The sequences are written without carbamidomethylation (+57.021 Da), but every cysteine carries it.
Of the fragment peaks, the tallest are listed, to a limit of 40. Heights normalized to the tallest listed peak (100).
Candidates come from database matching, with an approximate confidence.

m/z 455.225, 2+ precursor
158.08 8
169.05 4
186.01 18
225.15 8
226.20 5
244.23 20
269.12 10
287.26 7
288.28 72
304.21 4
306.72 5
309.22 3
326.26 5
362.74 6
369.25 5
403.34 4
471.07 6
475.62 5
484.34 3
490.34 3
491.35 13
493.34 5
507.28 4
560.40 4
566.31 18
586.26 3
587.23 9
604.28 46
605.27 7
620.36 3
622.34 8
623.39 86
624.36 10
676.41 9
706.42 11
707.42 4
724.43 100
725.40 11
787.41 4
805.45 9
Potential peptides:
#1 NATGYDLR (0.99)
Mods: none | Chemical formula: C38H60N12O14 | Monoisotopic mass: 908.4352 Da | Bond coverage: 5 of 7 | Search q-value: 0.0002
Peak assignments:
158.08 8 a2 or y1-17
169.05 4 b2-17
186.01 18 b2
225.15 8 ?
226.20 5 ?
244.23 20 ?
269.12 10 b3-18
287.26 7 b3
288.28 72 y2
304.21 4 ?
306.72 5 ?
309.22 3 ?
326.26 5 b4-18
362.74 6 y6^2
369.25 5 ?
403.34 4 y3
471.07 6 ?
475.62 5 ?
484.34 3 ?
490.34 3 b5-17
491.35 13 ?
493.34 5 ?
507.28 4 b5
560.40 4 ?
566.31 18 y4
586.26 3 ?
587.23 9 ?
604.28 46 b6-18
605.27 7 ?
620.36 3 ?
622.34 8 b6
623.39 86 y5
624.36 10 y5 M+1
676.41 9 ?
706.42 11 y6-18
707.42 4 ?
724.43 100 y6
725.40 11 y6 M+1
787.41 4 ?
805.45 9 ?

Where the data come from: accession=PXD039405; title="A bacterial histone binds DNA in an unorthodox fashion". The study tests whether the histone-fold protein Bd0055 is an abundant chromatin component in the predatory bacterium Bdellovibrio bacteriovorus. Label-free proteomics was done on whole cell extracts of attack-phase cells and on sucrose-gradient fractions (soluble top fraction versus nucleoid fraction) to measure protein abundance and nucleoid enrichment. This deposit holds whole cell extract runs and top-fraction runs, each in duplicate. Recorded for this sample: organism: Bdellovibrio bacteriovorus; material: cells; extract: sucrose gradient top fraction (soluble cytosolic proteins); method: LTQ Orbitrap Velos, CID, 120 min stepped gradient. Peptides were produced with trypsin as the protease. Fragmentation technique: CID. Low-resolution MS/MS; allow 0.5 m/z on fragment masses.